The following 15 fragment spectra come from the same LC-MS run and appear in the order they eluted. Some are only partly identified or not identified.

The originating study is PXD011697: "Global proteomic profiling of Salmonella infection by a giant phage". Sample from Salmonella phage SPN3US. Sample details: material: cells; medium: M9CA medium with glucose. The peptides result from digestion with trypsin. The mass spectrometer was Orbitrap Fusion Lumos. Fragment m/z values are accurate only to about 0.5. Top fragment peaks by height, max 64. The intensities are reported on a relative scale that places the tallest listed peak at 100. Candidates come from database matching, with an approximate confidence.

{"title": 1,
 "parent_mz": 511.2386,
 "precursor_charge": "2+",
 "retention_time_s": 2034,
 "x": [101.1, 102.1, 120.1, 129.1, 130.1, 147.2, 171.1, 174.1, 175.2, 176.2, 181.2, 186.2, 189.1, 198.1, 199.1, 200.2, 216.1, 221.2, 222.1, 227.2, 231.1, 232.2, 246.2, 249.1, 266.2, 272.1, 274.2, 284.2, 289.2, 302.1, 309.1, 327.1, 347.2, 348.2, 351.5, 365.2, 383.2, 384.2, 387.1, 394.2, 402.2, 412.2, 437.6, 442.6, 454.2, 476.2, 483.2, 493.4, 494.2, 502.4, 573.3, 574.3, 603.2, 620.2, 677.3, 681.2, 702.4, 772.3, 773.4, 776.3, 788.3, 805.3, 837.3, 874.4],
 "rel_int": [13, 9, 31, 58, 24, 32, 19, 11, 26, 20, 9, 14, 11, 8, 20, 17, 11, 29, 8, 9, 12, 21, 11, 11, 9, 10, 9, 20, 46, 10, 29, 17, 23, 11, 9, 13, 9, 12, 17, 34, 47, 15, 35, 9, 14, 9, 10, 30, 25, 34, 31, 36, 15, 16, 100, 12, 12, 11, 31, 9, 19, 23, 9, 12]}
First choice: ESQGW[Dioxidation]LNR, probable, 90%
Modified residues: dioxidation on W5
Theoretical neutral mass: 1020.4625 Da
Precursor mass error: +0.2 ppm
Bond coverage: 4 of 7
Peak assignments:
677.3,y5
402.2,y3 or b4
289.2,y2
502.4,parent-H2O²⁺
175.2,y1
805.3,y6
199.1,b2-H2O
327.1,b3-H2O
620.2,b5 or y4
603.2,b5-NH3 or y4-NH3
384.2,b4-H2O or y3-H2O
874.4,y7-H2O
189.1,a2
272.1,y2-NH3

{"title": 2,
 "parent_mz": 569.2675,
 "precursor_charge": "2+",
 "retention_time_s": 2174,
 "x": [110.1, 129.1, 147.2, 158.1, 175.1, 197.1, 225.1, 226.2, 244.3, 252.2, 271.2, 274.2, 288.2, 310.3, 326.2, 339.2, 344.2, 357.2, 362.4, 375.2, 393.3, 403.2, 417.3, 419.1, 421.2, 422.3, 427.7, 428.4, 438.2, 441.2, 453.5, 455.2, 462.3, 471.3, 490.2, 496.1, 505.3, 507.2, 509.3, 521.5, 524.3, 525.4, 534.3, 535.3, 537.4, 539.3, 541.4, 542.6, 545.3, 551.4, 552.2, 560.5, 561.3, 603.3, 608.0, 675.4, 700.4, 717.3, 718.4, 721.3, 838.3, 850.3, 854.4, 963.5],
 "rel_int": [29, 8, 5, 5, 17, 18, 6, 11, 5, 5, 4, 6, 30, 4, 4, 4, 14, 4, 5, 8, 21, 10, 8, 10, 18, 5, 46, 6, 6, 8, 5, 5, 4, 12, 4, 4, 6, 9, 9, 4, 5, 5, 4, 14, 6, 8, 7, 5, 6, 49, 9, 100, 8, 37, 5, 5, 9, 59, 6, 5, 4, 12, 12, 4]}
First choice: VN[Ammonia-loss]SHNGEELR, favoured, 75% or something else, outside chance, 25%
Peak assignments:
560.5,parent-H2O²⁺
717.3,y6
427.7,y7²⁺
603.3,y5
288.2,y2
110.1,immonium H
393.3,a4
421.2,b4
197.1,b2
175.1,y1
535.3,b5
471.3,y8²⁺
850.3,b8
854.4,y7
403.2,b4-H2O
700.4,y6-NH3
417.3,y3
718.4,y6 M+1
422.3,b4 M+1
721.3,b7
158.1,y1-NH3
963.5,b9
271.2,y2-NH3

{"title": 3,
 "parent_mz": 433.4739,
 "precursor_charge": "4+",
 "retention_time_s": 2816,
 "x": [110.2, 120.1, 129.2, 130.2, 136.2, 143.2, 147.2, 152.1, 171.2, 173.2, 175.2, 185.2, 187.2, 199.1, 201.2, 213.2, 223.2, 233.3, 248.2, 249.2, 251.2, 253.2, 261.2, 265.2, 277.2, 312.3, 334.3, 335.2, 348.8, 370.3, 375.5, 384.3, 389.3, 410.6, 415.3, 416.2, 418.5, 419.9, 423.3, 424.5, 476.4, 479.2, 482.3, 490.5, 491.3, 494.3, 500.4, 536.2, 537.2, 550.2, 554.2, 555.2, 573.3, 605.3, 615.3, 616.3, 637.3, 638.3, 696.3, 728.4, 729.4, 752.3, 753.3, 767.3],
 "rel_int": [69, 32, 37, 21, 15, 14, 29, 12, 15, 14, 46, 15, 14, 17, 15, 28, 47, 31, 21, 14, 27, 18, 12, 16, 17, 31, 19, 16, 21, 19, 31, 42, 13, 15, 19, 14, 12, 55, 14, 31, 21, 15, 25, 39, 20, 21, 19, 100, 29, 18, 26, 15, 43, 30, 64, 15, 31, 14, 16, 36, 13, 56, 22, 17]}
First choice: HDKLSDAVNLTGGSSTK isolated at M+1, secure, 99%
Modified residues: none
Theoretical neutral mass: 1728.8642 Da
Bond coverage: 10 of 16
Peak assignments:
536.2,y6
110.2,immonium H
384.3,b7²⁺
490.5,b9²⁺
637.3,y7
375.5,y8²⁺
537.2,y6 M+1
147.2,y1
248.2,y2
348.8,b6²⁺
494.3,b4
253.2,b2
767.3,b7
696.3,b6
479.2,y5
638.3,y7 M+1

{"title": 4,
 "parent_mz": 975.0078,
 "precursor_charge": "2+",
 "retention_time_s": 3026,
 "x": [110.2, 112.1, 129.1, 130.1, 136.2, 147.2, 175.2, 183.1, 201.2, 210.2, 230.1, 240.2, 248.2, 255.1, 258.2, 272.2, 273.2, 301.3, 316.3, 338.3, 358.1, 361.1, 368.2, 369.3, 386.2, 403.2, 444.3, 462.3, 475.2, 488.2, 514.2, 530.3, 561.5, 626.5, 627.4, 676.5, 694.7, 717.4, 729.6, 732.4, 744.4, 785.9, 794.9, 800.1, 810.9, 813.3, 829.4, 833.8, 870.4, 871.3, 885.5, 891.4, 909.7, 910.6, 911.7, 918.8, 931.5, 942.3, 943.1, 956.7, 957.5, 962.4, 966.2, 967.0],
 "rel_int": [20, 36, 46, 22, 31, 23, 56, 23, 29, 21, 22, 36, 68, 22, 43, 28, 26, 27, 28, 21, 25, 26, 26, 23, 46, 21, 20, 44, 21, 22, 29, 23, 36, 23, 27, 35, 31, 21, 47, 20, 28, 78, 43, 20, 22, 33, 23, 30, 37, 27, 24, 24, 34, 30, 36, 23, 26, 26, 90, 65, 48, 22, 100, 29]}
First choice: ISGAGIQESHVH[Carbamidomethyl]DVTITK, favoured, 65% or ISGAGIQESH[Carbamidomethyl]VHDVTITK, outside chance, 10% or something else, outside chance, 25%
Localization is not certain.
Peak assignments, assuming the first:
966.2,parent-H2O²⁺
248.2,y2
129.1,y1-H2O
386.2,b5
462.3,y4
794.9,b15²⁺
258.2,b3
870.4,y7
240.2,b3-H2O
561.5,y5
676.5,y6
201.2,b2
627.4,b7
301.3,a4
871.3,y7 M+1
368.2,b5-H2O
361.1,y3
358.1,a5
918.8,y17²⁺
183.1,b2-H2O
147.2,y1
962.4,b10-H2O
230.1,a3 or y2-H2O
810.9,y14²⁺
444.3,y4-H2O
110.2,immonium H

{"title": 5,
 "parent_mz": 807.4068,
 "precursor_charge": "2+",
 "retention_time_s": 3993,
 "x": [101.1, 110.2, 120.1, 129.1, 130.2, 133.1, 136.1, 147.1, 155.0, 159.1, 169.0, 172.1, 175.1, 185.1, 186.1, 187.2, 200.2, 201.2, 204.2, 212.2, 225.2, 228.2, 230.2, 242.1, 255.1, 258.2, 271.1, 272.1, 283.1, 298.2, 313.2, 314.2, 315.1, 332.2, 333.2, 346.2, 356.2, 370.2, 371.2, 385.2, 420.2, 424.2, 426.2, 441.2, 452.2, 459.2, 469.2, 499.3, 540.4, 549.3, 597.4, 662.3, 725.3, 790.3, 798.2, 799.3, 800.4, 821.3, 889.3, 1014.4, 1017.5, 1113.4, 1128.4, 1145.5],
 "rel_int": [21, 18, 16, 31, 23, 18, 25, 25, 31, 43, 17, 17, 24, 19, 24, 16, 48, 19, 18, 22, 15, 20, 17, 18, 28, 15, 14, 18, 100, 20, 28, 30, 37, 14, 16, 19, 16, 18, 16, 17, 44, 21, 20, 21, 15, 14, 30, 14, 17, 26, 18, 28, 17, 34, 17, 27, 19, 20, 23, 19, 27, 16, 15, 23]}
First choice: [Delta:H(2)C(2)]-AGQWQQVQLESWK, probable, 90%
Modified residues: an acetaldehyde adduct on the N-terminus
Theoretical neutral mass: 1612.7998 Da
Precursor mass error: -0.5 ppm
Bond coverage: 11 of 12
Peak assignments:
283.1,b3
420.2,y3
159.1,immonium W
315.1,y2-H2O
790.3,y6
155.0,b2
129.1,y1-H2O
469.2,b4
662.3,y5
255.1,a3
1017.5,y8
549.3,y4
147.1,y1
889.3,y7
1145.5,y9
441.2,a4
597.4,b5
725.3,b6
333.2,y2
452.2,b4-NH3

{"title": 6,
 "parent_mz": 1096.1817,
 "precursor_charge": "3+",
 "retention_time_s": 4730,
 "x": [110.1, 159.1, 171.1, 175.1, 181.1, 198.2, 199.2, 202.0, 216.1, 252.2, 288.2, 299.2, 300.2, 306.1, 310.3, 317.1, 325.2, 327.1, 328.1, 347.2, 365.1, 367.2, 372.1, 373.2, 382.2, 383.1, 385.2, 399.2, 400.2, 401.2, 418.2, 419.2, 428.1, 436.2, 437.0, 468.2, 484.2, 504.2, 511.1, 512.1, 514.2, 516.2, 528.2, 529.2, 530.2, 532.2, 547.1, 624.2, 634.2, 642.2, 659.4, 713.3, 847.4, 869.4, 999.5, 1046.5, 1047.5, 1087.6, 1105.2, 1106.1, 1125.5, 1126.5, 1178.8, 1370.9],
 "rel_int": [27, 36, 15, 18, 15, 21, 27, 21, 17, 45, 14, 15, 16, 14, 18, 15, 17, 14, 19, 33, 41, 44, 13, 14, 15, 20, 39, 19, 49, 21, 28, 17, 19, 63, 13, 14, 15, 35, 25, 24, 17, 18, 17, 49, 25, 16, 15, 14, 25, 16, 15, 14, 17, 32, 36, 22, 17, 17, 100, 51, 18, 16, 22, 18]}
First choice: SNN[Deamidated]TEPTWFPDSQTLAFTSDQAGRPQVYK, outside chance, 30% or SN[Deamidated]NTEPTWFPDSQTLAFTSDQAGRPQVYK, outside chance, 10% or something else, uncertain, 60%
Localization is not certain.
Peak assignments, assuming the first:
1105.2,y20²⁺
400.2,b4-H2O
529.2,b5-H2O
999.5,y18²⁺
159.1,immonium W
418.2,b4
634.2,y5
1046.5,y9
1178.8,y21²⁺
202.0,b2
1370.9,y24²⁺
310.3,y2
1047.5,y9 M+1
847.4,y7
317.1,b3
547.1,b5

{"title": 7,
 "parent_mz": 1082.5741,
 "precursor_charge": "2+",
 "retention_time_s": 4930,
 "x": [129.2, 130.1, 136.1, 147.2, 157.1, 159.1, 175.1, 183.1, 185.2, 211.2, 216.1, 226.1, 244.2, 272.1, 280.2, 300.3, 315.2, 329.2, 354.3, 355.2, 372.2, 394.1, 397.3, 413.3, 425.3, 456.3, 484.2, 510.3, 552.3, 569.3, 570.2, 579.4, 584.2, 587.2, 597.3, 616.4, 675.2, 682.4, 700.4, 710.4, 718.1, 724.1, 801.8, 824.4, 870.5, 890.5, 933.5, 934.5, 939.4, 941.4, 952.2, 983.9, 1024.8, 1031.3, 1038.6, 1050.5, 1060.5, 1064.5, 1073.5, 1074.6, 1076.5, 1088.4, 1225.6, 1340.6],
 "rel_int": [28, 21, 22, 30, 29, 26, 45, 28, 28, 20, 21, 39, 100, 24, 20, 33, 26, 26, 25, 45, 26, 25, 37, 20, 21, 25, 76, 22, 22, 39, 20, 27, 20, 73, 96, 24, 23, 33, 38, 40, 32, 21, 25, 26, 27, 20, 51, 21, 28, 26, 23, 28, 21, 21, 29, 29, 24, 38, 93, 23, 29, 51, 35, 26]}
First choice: SPIGELINN[Deamidated]HFAGLISQQPK, probable, 90% or SPIGELIN[Deamidated]NHFAGLISQQPK, outside chance, 5%
Localization is not certain.
Modified residues: deamidation on N9
Theoretical neutral mass: 2163.1324 Da
Precursor mass error: +0.6 ppm
Bond coverage: 15 of 19
Peak assignments, assuming the first:
244.2,y2
597.3,b6
1073.5,parent-H2O²⁺
484.2,b5
587.2,y5
1088.4,y10
355.2,b4
710.4,b7
226.1,y2-H2O
569.3,a6 or y5-H2O
700.4,y6
1225.6,y11
147.2,y1
157.1,a2
1076.5,b10
185.2,b2
939.4,b9
129.2,y1-H2O
870.5,y8
579.4,b6-H2O
824.4,b8
941.4,y9
1340.6,y12
372.2,y3
456.3,a5
280.2,b3-H2O

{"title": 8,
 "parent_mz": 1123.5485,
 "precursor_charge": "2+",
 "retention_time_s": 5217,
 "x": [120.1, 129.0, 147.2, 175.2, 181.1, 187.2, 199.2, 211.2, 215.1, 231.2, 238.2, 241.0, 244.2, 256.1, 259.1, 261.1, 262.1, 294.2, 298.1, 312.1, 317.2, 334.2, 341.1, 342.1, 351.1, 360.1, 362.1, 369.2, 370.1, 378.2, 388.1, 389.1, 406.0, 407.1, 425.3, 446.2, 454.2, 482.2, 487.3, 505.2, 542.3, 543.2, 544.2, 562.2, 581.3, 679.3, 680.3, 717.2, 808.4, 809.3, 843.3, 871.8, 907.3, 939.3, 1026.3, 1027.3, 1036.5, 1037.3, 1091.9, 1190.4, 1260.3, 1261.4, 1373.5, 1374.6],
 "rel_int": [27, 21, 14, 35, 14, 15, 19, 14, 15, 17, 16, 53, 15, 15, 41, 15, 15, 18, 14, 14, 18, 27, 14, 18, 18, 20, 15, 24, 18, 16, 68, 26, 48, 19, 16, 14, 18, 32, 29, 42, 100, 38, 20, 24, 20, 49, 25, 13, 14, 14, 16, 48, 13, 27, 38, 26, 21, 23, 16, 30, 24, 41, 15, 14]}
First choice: [Acetyl]-DTFVGPTLIAYSMEHPGAAAR, probable, 85% or something else, outside chance, 15%
Modified residues: acetylation on the N-terminus
Theoretical neutral mass: 2245.0838 Da
Precursor mass error: -0.6 ppm
Bond coverage: 14 of 20
Peak assignments:
542.3,y6
388.1,y4
241.0,b2-H2O
679.3,y7
871.8,y17²⁺
406.0,b3
505.2,b4
259.1,b2
543.2,y6 M+1
1026.3,y10
175.2,y1
487.3,b4-H2O
120.1,immonium F
939.3,y9
1027.3,y10 M+1
389.1,y4 M+1
680.3,y7 M+1
562.2,b5
1260.3,y12
317.2,y3
231.2,a2
378.2,a3
1373.5,y13
1374.6,y13 M+1
808.4,y8

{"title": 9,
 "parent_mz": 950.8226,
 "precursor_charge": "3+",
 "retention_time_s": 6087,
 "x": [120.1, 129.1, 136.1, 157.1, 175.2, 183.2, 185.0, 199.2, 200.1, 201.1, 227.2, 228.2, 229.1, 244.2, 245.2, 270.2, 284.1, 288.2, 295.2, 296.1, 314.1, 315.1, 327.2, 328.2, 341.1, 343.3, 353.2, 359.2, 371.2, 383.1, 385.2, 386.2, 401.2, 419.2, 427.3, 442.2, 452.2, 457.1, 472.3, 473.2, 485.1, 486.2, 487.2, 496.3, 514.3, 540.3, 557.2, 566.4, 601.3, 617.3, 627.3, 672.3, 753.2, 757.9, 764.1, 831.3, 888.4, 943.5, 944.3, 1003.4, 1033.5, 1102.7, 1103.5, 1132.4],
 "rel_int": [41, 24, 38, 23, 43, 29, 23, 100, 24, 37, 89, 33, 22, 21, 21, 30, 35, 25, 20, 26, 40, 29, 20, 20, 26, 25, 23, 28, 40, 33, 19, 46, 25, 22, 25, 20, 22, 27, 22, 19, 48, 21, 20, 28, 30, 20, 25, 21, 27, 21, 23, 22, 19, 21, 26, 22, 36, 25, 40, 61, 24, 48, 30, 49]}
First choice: LAEFAASLVSPGESVFIEN[Deamidated]GSSNALLAR, probable, 90%
Modified residues: deamidation on N19
Theoretical neutral mass: 2849.4447 Da
Precursor mass error: +0.4 ppm
Bond coverage: 9 of 27
Peak assignments:
1003.4,y10
1132.4,y11
175.2,y1
120.1,immonium F
314.1,b3
888.4,y9
359.2,y3
296.1,b3-H2O
185.0,b2
157.1,a2
831.3,y8
472.3,y4

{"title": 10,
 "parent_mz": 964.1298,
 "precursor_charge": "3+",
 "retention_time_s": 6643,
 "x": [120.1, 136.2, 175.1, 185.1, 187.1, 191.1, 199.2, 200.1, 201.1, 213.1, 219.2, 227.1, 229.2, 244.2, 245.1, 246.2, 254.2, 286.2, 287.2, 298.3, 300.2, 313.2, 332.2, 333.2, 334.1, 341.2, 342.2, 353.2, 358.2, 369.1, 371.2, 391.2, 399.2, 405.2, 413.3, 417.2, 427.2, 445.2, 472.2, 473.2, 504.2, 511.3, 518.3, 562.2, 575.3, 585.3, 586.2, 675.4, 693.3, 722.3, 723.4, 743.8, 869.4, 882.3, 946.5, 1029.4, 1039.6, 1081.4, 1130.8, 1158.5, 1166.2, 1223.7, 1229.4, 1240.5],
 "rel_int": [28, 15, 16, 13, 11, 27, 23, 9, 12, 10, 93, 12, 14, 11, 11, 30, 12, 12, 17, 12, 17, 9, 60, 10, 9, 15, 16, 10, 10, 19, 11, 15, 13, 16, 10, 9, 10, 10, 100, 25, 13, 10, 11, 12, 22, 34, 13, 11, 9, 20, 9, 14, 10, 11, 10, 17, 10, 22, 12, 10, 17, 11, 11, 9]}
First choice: FAIIDAVN[Ammonia-loss]GDEYLSGLAEC[Carbamidomethyl]FHLPEAR, favoured, 70% or something else, outside chance, 30%
Peak assignments:
472.2,y4
219.2,b2
332.2,b3
585.3,y5
246.2,y2
191.1,a2
473.2,y4 M+1
722.3,y6
1166.2,y21²⁺
1029.4,y8
175.1,y1
136.2,immonium Y
743.8,y13²⁺
586.2,y5 M+1
1130.8,y20²⁺
201.1,b2-H2O
1223.7,y22²⁺
1229.4,y10
946.5,y16²⁺
427.2,b4-H2O
1158.5,y9
869.4,y7
445.2,b4
417.2,a4
723.4,y6 M+1

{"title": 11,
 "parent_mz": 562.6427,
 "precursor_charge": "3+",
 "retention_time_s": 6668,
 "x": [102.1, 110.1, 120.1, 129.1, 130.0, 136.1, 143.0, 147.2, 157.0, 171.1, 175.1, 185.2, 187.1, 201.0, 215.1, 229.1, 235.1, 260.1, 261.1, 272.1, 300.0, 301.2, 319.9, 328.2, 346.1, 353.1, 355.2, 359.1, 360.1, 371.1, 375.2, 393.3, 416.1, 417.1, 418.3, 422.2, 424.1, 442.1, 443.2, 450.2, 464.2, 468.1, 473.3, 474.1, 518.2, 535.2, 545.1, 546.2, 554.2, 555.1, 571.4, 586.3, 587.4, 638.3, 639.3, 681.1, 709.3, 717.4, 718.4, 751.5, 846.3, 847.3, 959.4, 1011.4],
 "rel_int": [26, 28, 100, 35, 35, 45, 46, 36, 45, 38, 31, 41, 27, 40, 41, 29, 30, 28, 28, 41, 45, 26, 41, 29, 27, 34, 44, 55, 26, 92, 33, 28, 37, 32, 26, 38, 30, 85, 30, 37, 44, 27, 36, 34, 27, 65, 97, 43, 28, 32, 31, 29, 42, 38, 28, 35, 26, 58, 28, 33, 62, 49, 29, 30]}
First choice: [Acetyl]-GAEAALTALEMINVLK, probable, 85% or something else, outside chance, 15%
Modified residues: acetylation on the N-terminus
Theoretical neutral mass: 1684.9070 Da
Precursor mass error: -0.4 ppm
Bond coverage: 13 of 15
Peak assignments:
371.1,b4
442.1,b5
846.3,y7
717.4,y6
359.1,y3
143.0,a2
300.0,b3
272.1,a3
638.3,b7-H2O
171.1,b2
147.2,y1
473.3,y4
129.1,y1-H2O
555.1,b6
443.2,b5 M+1
586.3,y5
959.4,y8
260.1,y2
718.4,y6 M+1
709.3,b8-H2O

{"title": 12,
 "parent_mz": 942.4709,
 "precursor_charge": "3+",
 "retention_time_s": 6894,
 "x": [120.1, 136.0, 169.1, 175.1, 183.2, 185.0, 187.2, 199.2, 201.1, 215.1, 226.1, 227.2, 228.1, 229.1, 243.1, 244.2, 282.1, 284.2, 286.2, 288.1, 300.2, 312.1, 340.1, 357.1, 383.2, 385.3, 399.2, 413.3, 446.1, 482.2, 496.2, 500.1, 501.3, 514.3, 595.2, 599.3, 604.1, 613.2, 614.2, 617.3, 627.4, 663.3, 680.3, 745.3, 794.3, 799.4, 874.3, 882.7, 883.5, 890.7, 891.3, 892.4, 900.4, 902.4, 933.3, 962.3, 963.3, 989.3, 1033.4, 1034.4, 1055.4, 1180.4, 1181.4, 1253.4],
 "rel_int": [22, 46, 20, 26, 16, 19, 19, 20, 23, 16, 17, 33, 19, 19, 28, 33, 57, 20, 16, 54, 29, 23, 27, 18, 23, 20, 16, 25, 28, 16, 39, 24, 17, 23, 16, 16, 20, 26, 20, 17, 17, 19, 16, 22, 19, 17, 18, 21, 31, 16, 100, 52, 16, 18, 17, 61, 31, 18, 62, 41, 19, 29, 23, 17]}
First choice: VSLITLASDPELYNQFAAPMMEDLR isolated at M+1, secure, 98%
Modified residues: none
Theoretical neutral mass: 2823.3823 Da
Bond coverage: 14 of 24
Peak assignments:
891.3,y7
1033.4,y9
962.3,y8
282.1,b3-H2O
288.1,y2
892.4,y7 M+1
136.0,immonium Y
1034.4,y9 M+1
496.2,b5-H2O
963.3,y8 M+1
300.2,b3
1180.4,y10
175.1,y1
413.3,b4
1181.4,y10 M+1
514.3,b5
120.1,immonium F
169.1,b2-H2O
385.3,a4 or y3-H2O
187.2,b2
663.3,y5
794.3,y6
874.3,y7-NH3
627.4,b6
599.3,a6
680.3,b7-H2O
900.4,b9

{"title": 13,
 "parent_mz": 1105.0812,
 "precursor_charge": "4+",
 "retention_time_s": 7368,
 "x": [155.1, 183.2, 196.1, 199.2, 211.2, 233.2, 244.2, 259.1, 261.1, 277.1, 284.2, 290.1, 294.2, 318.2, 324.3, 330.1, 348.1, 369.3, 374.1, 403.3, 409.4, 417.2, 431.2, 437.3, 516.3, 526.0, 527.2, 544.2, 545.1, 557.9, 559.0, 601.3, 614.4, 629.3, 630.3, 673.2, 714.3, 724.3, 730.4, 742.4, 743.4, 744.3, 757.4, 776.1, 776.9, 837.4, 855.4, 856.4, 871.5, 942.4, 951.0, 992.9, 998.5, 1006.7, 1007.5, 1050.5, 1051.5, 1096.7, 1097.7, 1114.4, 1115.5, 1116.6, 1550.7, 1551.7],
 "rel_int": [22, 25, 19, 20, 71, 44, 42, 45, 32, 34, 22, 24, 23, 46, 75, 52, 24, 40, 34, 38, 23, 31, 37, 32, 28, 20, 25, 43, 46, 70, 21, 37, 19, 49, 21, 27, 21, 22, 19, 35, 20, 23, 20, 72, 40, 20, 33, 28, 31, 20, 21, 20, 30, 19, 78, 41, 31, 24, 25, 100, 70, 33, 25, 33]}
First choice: EMASQQGETM[Dioxidation]SGPLHIGLIPTIGPYLLPLIIPM[Oxidation]LHQTFPK, outside chance, 25% or something else, favoured, 75%
Peak assignments:
1114.4,y9
776.1,y13²⁺
557.9,y9²⁺
1115.5,y9 M+1
233.2,a2
244.2,y2
1050.5,y28³⁺
261.1,b2
1550.7,y13
714.3,b7-H2O
757.4,y6
196.1,y3²⁺
614.4,y10²⁺

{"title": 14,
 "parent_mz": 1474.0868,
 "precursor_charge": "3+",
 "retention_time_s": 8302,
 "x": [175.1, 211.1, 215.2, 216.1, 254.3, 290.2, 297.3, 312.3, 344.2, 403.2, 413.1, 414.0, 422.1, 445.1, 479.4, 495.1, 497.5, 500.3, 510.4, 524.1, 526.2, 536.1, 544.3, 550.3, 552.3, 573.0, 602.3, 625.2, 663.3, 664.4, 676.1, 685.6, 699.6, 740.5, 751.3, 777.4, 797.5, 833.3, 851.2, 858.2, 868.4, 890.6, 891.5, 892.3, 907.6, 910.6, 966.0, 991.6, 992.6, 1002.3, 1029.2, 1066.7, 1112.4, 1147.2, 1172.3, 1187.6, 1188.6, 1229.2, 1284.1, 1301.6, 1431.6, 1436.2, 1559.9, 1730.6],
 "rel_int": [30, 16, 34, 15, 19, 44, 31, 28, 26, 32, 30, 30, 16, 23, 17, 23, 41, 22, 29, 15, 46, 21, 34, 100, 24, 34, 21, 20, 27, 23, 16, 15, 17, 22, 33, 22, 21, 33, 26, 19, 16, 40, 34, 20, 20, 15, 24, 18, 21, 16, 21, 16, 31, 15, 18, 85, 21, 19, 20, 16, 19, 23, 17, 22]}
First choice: DVESLPLNGIGLVEM[Oxidation]TFDEPLALDIYQQNPVTGGLIFIDR isolated at M+2, favoured, 70% or DVESLPLN[Deamidated]GIGLVEM[Oxidation]TFDEPLALDIYQQNPVTGGLIFIDR isolated at M+1, outside chance, 10% or something else, outside chance, 20%
The extra dalton could be deamidation or an isotope peak.
Peak assignments, assuming the first:
550.3,y4
1187.6,y11
290.2,y2
890.6,y8
544.3,b5
215.2,b2
403.2,y3
413.1,b4-H2O
175.1,y1
663.3,y5
344.2,b3
1188.6,y11 M+1
1284.1,b24-H2O²⁺
1431.6,b26²⁺
1172.3,y21²⁺
991.6,y9
868.4,b8
1301.6,y12

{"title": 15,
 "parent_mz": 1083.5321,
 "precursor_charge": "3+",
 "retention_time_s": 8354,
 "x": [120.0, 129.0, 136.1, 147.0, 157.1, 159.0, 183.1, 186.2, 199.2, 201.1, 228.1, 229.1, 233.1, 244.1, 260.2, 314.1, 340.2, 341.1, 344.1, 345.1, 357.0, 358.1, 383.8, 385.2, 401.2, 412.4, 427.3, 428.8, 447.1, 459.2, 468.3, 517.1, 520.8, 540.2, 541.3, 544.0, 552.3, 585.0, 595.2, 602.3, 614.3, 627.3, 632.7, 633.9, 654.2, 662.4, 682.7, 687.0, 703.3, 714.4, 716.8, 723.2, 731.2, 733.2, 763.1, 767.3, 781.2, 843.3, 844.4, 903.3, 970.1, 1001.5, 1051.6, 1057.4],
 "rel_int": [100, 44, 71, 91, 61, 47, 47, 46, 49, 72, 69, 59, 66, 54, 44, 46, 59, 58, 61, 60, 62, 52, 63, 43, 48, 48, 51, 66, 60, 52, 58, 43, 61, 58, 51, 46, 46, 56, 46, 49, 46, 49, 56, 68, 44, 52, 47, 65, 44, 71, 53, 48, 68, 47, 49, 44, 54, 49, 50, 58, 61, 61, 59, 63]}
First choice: unassigned